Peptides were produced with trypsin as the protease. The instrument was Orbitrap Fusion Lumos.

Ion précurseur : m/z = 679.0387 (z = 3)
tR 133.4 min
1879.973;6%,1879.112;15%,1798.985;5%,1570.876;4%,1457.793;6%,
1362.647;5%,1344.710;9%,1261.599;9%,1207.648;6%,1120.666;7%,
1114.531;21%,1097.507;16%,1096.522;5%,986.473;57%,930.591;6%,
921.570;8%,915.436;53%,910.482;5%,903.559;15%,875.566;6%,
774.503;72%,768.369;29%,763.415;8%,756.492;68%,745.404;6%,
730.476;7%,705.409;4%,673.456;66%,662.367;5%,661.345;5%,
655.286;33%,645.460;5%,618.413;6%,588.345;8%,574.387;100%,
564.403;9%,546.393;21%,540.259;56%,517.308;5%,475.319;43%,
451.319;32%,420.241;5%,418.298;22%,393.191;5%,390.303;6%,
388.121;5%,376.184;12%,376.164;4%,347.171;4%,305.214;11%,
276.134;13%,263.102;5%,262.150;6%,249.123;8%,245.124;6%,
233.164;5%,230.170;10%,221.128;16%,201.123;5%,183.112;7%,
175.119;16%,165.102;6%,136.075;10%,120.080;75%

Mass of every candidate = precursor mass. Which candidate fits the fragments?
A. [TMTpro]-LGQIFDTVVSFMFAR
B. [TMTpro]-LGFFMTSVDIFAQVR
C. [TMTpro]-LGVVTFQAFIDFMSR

C ([TMTpro]-LGVVTFQAFIDFMSR). Matching b and y ions: 3 for A, 3 for B and 18 for C.

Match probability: 0.99
Labelled peaks: b3 at 574.387, Imm-F at 120.080, b5 at 774.503, b5-H2O at 756.492, b4 at 673.456, y8 at 986.473, y4 at 540.259, y7 at 915.436, b2 at 475.319, y5 at 655.286, y6 at 768.369, b1 at 418.298, y9 at 1114.531, a3 at 546.393, y1 at 175.119, internal-TF-CO at 221.128, y9-NH3 at 1097.507, b6-H2O at 903.559, internal-FQ at 276.134, internal-FID at 376.184, whole tag at 305.214, y10 at 1261.599, internal-TF at 249.123, b6 at 921.570, b8 at 1120.666, internal-VT-H2O at 183.112, y2 at 262.150, y2-NH3 at 245.124, a1 at 390.303, internal-VT at 201.123, a4 at 645.460, y9-H2O at 1096.522, y3 at 393.191, internal-DF at 263.102, y11 at 1362.647, internal-FQA at 347.171, y3-NH3 at 376.164